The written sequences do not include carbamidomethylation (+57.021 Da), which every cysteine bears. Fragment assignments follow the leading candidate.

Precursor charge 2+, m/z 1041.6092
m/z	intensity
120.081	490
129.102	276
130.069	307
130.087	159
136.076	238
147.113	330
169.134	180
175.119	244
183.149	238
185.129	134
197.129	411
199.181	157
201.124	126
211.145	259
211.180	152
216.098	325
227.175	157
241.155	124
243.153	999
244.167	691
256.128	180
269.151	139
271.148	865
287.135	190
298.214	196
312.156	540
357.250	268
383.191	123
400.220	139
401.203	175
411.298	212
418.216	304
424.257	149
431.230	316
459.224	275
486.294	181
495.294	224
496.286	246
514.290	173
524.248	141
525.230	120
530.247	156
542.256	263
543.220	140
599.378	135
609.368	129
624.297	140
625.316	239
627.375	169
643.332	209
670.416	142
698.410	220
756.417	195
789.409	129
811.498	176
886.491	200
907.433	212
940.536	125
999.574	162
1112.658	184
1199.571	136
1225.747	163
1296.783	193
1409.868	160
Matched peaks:
m/z 147.113: y1 +K
m/z 244.167: y2 +P
m/z 357.250: y3 +L
m/z 486.294: y4 +E
m/z 599.378: y5 +L
m/z 670.416: y6 +A
m/z 886.491: y8 +SE
m/z 999.574: y9 +L
m/z 1112.658: y10 +I
m/z 1225.747: y11 +I
m/z 1296.783: y12 +A
m/z 1409.868: y13 +L
m/z 129.102: y1-H2O
m/z 130.087: y1-NH3
m/z 256.128: b3-H2O
m/z 542.256: b6-H2O
m/z 287.135: int(NTA)
m/z 298.214: int(AIL)
m/z 400.220: int(NTAI)
m/z 401.203: int(LSEA)
m/z 411.298: int(ILAI)
Proposed peptide: SSVNTAILAIILSEALELPK, 0.99
Monoisotopic mass: 2081.1984 Da; Error: +2.6 ppm; Explained intensity: 30%; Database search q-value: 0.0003; Neutral mass: 2081.204 Da; Residues whose order the peaks leave open: S1-I7, S13-E14

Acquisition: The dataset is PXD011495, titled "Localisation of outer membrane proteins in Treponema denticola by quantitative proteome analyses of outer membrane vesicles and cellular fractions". organism=Treponema denticola ATCC 35405. Peptides were produced with trypsin as the protease. Instrument = Q Exactive; fragmentation = HCD.